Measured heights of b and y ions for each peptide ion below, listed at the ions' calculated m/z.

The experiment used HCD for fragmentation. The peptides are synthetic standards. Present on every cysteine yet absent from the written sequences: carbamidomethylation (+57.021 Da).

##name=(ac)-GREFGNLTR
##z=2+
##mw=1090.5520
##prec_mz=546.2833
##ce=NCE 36
mass/charge, height, annotation
175.119, 100, y_1+
256.140, 29, b_2+
276.167, 20, y_2+
352.162, 5, b_6++
385.183, 17, b_3+
389.251, 9, y_3+
408.704, 3, b_7++
459.227, 6, b_8++
496.767, 5, y_8++
503.294, 11, y_4+
532.251, 16, b_4+
560.315, 73, y_5+
589.273, 20, b_5+
703.316, 87, b_6+
707.383, 67, y_6+
816.400, 38, b_7+
836.426, 58, y_7+
917.448, 25, b_8+

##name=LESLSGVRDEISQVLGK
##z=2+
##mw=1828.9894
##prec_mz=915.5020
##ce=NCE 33
mass/charge, height, annotation
147.113, 33, y_1+
204.134, 100, y_2+
243.134, 32, b_2+
317.218, 80, y_3+
330.166, 21, b_3+
416.287, 19, y_4+
543.775, 12, b_10++
544.345, 6, y_5+
600.317, 11, b_11++
631.377, 11, y_6+
643.833, 5, b_12++
694.381, 6, y_13++
707.862, 13, b_13++
757.396, 17, b_14++
794.439, 24, y_15++
842.473, 4, b_8+
858.960, 6, y_16++
957.500, 18, b_9+
988.531, 4, y_9+
1086.543, 45, b_10+
1144.632, 6, y_10+
1199.627, 26, b_11+
1286.659, 31, b_12+
1300.722, 11, y_12+
1387.754, 12, y_13+
1414.717, 73, b_13+
1513.786, 56, b_14+
1587.870, 7, y_15+
1626.870, 45, b_15+
1683.891, 15, b_16+

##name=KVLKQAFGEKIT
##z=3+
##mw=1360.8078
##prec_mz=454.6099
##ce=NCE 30
mass/charge, height, annotation
120.066, 100, y_1+
228.171, 12, b_2+
233.150, 18, y_2+
334.726, 9, b_6++
341.255, 24, b_3+
347.692, 15, y_6++
361.245, 18, y_3+
408.261, 3, b_7++
469.350, 24, b_4+
501.293, 15, b_9++
511.287, 18, y_9++
547.309, 55, y_5+
565.340, 58, b_10++
567.830, 42, y_10++
597.408, 6, b_5+
617.364, 48, y_11++
621.882, 30, b_11++
668.445, 9, b_6+
694.377, 33, y_6+
765.414, 24, y_7+
872.535, 6, b_8+
893.473, 12, y_8+
1001.578, 33, b_9+
1021.568, 6, y_9+

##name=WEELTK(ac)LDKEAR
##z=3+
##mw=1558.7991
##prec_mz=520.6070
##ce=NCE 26
mass/charge, height, annotation
175.119, 2, y_1+
246.156, 9, y_2+
252.150, 2, y_4++
309.664, 2, y_5++
316.129, 10, b_2+
366.206, 2, y_6++
375.199, 2, y_3+
445.172, 2, b_3+
451.259, 6, y_7++
501.783, 24, y_8++
503.294, 4, y_4+
558.325, 24, y_9++
618.321, 6, y_5+
622.846, 100, y_10++
687.367, 77, y_11++
731.405, 6, y_6+
901.510, 2, y_7+
1002.558, 2, y_8+

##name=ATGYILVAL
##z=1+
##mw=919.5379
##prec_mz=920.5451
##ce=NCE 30
mass/charge, height, annotation
173.092, 11, b_2+
203.139, 14, y_2+
230.114, 14, b_3+
302.207, 8, y_3+
393.177, 88, b_4+
506.261, 100, b_5+
619.345, 59, b_6+
718.413, 20, b_7+

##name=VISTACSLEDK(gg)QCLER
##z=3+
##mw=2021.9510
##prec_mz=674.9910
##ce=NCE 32
mass/charge, height, annotation
175.119, 48, y_1+
213.160, 76, b_2+
304.162, 30, y_2+
417.246, 17, y_3+
577.276, 75, y_4+
696.333, 14, y_10++
705.335, 63, y_5+
719.339, 13, b_7+
776.348, 38, y_11++
811.867, 24, y_12++
862.391, 11, y_13++
905.907, 33, y_14++
947.473, 51, y_6+
1062.500, 72, y_7+
1191.542, 100, y_8+
1304.626, 45, y_9+
1391.658, 58, y_10+
1551.689, 12, y_11+

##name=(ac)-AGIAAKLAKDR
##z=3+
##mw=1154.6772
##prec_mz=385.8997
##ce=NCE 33
mass/charge, height, annotation
171.076, 6, b_2+
175.119, 41, y_1+
245.143, 1, y_4++
284.160, 5, b_3+
290.146, 9, y_2+
301.685, 4, y_5++
355.198, 2, b_4+
365.732, 33, y_6++
401.251, 22, y_7++
418.241, 19, y_3+
436.769, 67, y_8++
489.278, 75, y_4+
493.311, 5, y_9++
521.822, 24, y_10++
602.362, 100, y_5+
730.457, 29, y_6+
801.494, 18, y_7+
872.531, 19, y_8+

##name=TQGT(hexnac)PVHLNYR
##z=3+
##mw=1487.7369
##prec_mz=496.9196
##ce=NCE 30
mass/charge, height, annotation
175.119, 5, y_1+
230.114, 50, b_2+
287.135, 19, b_3+
338.182, 4, y_2+
351.688, 15, y_5++
401.222, 3, y_6++
449.748, 42, y_7++
452.225, 13, y_3+
565.309, 18, y_4+
702.368, 34, y_5+
801.437, 8, y_6+
898.489, 100, y_7+